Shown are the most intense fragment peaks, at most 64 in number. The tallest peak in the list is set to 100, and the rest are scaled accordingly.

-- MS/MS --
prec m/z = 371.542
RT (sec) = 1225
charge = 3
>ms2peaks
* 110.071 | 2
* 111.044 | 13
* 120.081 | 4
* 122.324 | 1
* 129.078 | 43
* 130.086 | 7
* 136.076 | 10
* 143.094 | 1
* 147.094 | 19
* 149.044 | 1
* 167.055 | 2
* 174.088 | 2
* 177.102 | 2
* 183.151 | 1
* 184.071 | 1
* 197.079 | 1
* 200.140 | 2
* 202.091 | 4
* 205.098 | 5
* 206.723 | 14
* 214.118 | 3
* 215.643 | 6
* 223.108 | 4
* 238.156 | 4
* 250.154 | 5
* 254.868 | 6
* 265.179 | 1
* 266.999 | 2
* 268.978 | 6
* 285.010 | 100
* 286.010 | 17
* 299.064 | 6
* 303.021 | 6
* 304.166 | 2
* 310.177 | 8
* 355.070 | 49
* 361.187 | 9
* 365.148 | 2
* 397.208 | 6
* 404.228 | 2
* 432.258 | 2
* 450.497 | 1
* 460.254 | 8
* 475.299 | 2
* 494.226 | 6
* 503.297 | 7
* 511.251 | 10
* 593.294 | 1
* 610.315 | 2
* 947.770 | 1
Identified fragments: 120.081: b3-H2O++ | 130.086: y1-NH3 | 136.076: immonium Y | 200.140: b2 | 310.177: y2 | 397.208: y3 | 404.228: b4 | 494.226: y4-NH3 | 503.297: b5 | 511.251: y4 | 593.294: y5-NH3 | 610.315: y5
Putative IDs:
#1 AKGFVVNSYK: 99%
Chemical formula: C52H81N13O14 | Calculated monoisotopic mass: 1111.6026 Da

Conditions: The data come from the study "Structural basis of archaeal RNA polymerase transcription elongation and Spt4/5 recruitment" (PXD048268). In terms of species, the sample is from Pyrococcus furiosus. The sample: material: His-tag affinity eluate from cell lysate; genotype: His-tagged rpoD (RNA polymerase subunit D); treatment: pulldown bait: His-tagged RNA polymerase; time: 12 hours growth; medium: half-strength SME with yeast extract, peptone, pyruvate; setting: 95 °C, anaerobic. Protein digestion was performed with trypsin. MS instrument: Q Exactive HF.